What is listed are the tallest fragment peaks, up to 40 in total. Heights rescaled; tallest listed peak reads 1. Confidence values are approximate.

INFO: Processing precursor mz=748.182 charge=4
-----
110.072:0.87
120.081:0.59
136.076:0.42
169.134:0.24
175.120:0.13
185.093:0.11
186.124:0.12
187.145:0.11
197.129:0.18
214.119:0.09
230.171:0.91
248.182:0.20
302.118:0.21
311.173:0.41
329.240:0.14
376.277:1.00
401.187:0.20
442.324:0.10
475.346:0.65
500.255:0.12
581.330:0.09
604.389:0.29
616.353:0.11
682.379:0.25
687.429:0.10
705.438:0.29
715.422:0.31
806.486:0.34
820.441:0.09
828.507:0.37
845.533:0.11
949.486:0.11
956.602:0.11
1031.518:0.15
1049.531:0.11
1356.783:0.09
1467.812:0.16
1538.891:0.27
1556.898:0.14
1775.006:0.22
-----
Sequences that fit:
1. VETGVLK[+229.1629]P[+15.9949]GMVVTFAPVNVTTEVK[+229.1629] (55%)
2. VETGVLK[+229.1629]PGM[+15.9949]VVTFAPVNVTTEVK[+229.1629] (30%)
Peak identities, assuming the first: 120.081: immonium F; 230.171: tag ion; 302.118: int(P[+15.9949]GM); 311.173: int(PVN); 376.277: y1; 401.187: int(P[+15.9949]GMV); 475.346: y2; 500.255: int(P[+15.9949]GMVV); 581.330: b6-18; 604.389: y3; 687.429: y4-18; 705.438: y4; 806.486: y5; 956.602: b7; 1356.783: b11; 1538.891: b13-18; 1556.898: b13; 1775.006: b15

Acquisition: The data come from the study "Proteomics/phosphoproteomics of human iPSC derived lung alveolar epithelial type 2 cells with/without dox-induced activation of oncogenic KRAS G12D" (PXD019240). The sample originates from Homo sapiens. Conditions of this sample: strain: iPSC line with NKX2-1 GFP and SFTPC tdTomato reporters; material: iPSC-derived alveolar epithelial type 2 cells; genotype: doxycycline-inducible KRAS G12D in AAVS1; extract: whole proteome; tmt mix: doxycycline vs vehicle. Enzyme: trypsin. The experiment used Q Exactive HF-X as its mass spectrometer. These are deconvoluted peaks, so an ion of higher charge, the precursor included, can appear at its 1+ m/z.